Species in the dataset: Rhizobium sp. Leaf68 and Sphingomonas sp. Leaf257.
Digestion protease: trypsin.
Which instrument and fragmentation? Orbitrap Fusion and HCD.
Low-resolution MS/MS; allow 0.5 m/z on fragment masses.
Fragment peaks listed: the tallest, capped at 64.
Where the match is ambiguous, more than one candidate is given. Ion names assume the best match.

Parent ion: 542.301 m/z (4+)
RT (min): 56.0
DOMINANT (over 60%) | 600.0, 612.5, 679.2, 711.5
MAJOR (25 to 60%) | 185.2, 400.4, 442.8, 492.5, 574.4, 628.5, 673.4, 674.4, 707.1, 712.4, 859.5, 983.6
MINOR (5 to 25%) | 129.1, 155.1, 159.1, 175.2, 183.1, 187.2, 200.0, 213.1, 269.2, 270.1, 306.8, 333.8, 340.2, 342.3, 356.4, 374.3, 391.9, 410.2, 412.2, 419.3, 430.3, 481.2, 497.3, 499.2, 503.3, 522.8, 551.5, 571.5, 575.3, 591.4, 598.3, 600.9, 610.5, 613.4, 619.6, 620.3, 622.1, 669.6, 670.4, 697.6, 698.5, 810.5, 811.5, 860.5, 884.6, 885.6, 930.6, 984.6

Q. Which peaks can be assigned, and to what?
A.
* 159.1 = W immonium
* 175.2 = y1
* 306.8 = b5^2
* 356.4 = b6^2 or y3-H2O
* 374.3 = y3
* 400.4 = y11^3
* 430.3 = y7^2
* 497.3 = b4
* 503.3 = y4
* 522.8 = y9^2
* 551.5 = y10^2
* 574.4 = y5
* 575.3 = y5 13C
* 600.0 = y11^2
* 612.5 = b5
* 613.4 = b5 13C
* 628.5 = y12^2
* 673.4 = y6
* 679.2 = y13^2
* 711.5 = b6
* 712.4 = b6 13C
* 810.5 = b7
* 811.5 = b7 13C
* 859.5 = y7
* 860.5 = y7 13C
* 930.6 = y8

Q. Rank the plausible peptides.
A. IQRVDVVTGPGNAWVAEAKR (99%)